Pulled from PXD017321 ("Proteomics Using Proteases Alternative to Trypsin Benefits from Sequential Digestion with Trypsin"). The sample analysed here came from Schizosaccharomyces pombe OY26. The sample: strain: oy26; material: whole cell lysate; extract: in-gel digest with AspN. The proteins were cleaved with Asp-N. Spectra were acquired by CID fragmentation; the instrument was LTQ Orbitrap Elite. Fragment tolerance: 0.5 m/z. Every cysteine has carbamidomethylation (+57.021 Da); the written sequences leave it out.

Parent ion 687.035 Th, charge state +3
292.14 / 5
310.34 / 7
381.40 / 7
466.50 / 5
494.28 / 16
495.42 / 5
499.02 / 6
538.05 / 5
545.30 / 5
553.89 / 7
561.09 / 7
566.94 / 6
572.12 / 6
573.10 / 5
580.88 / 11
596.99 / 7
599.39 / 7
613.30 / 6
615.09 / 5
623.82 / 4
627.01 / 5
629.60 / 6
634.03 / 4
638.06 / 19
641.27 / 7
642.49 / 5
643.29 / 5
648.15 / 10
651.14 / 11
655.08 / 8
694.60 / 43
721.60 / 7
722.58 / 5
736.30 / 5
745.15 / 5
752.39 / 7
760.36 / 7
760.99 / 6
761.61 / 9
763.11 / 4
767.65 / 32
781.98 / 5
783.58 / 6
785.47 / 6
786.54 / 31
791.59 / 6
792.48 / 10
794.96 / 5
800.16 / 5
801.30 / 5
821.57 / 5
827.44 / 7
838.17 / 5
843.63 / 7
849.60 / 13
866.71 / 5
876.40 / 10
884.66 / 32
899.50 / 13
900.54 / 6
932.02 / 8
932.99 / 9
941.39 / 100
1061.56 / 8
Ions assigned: y(2)+ +LC 292.14 | y(7)+ 785.47 | y(8)+ +N 899.50 | b(8)+ 827.44 | b(10)+ +SF 1061.56 | b(11)++ +V 580.88 | b(12)++ +N 638.06 | b(13)++ +I 694.60 | b(15)++ +PV 792.48 | b(17)++ +IA 884.66 | b(18)++ +L 941.39 | y(7)-H2O+ 767.65 | b(18)-H2O++ 932.02 | y(8)+ iso1 900.54
Best hit: DAQAIKEASFVNIPVIALC (almost certain)
PTMs: only the fixed ones
Molecular formula: C92H151N23O28S
Calculated monoisotopic mass: 2058.0820 Da
Explained intensity: 46%
Residues whose order the peaks leave open: D1-A8, S9-F10, P14-V15, I16-A17